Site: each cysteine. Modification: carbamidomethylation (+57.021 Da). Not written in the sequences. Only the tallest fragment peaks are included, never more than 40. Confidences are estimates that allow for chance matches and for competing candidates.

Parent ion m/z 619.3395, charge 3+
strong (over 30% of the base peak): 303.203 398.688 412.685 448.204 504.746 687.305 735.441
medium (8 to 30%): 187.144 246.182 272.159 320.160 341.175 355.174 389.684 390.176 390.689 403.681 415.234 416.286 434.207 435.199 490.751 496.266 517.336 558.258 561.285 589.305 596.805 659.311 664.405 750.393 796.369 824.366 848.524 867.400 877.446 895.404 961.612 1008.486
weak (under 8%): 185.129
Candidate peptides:
- DGQTREHALLAFTLGVK (confidence 99%)
Modifications: none; Precursor error: +0.8 ppm; Backbone bonds with an ion: 11 of 16; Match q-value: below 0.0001; Measured neutral mass: 1854.997 Da
Marked peaks:
b7++	412.685
b8++	448.204
b9++	504.746
y7+	735.441
b6+	687.305
y3+	303.203
y8+	848.524
b7+	824.366
b8+	895.404
b11++	596.805
y4+	416.286
a6+	659.311
y5+	517.336
y6+	664.405
b10++	561.285
y9+	961.612
internal TLG	272.159
b5+	558.258
b9+	1008.486
a7+	796.369
internal AFT	320.160
b7-H2O++	403.681
y2+	246.182
internal AL	185.129

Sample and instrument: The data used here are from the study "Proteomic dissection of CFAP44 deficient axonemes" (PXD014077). Biological source: Leishmania mexicana MHOM/GT/2001/U1103. Sample conditions: strain: MHOM/GT/2001/U1103 Cas9 T7; material: flagellar skeletons (axonemes) of promastigotes; genotype: parental (Cas9 T7); extract: detergent- and salt-insoluble flagellar skeleton fraction. The proteins had been digested by trypsin. Fragmentation by HCD; spectra measured on Q Exactive.